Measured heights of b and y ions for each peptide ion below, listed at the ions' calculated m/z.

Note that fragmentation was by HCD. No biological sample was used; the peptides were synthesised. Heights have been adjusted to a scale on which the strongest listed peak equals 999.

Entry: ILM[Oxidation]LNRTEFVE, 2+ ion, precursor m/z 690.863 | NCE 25
148.060/368 (y1)
227.175/303 (b2)
247.129/587 (y2)
374.211/298 (b3)
379.223/7 (b6^2)
394.197/145 (y3)
429.747/31 (b7^2)
487.295/46 (b4)
494.268/491 (b8^2)
504.261/114 (y8^2)
523.240/26 (y4)
567.802/999 (b9^2)
577.779/55 (y9^2)
601.338/20 (b5)
617.337/263 (b10^2)
624.288/18 (y5)
634.321/97 (y10^2)
757.439/85 (b6)
780.389/67 (y6)
858.487/68 (b7)
894.432/190 (y7)
987.529/527 (b8)
1007.516/402 (y8)
1134.598/868 (b9)
1154.551/411 (y9)
1233.666/171 (b10)
1267.635/42 (y10)

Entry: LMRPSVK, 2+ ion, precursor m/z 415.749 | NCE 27
147.113/674 (y1)
245.132/38 (b2)
246.181/74 (y2)
293.163/53 (b5^2)
293.687/5 (y5^2)
333.213/14 (y3)
342.697/19 (b6^2)
359.207/138 (y6^2)
401.233/216 (b3)
430.266/136 (y4)
498.286/10 (b4)
585.318/416 (b5)
586.367/203 (y5)
684.386/999 (b6)
717.408/363 (y6)

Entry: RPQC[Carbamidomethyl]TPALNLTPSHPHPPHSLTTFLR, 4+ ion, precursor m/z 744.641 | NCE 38
175.119/412 (y1)
254.161/65 (b2)
288.203/44 (y2)
322.153/392 (b5^2)
370.679/91 (b6^2)
382.220/87 (b3)
406.198/144 (b7^2)
462.740/96 (b8^2)
487.775/176 (y8^2)
519.761/85 (b9^2)
536.301/171 (y9^2)
542.250/59 (b4)
576.303/147 (b10^2)
584.827/856 (y10^2)
608.988/48 (y16^3)
637.367/145 (y5)
643.298/428 (b5)
653.357/123 (y11^2)
701.883/126 (y12^2)
750.451/57 (y6)
770.413/61 (y13^2)
811.388/999 (b7)
813.929/60 (y14^2)
837.483/255 (y7)
862.455/381 (y15^2)
912.979/79 (y16^2)
924.472/390 (b8)
974.542/136 (y8)
1038.515/480 (b9)
1071.595/214 (y9)
1151.599/125 (b10)
1168.647/983 (y10)
1252.647/59 (b11)
1305.706/125 (y11)
1402.759/330 (y12)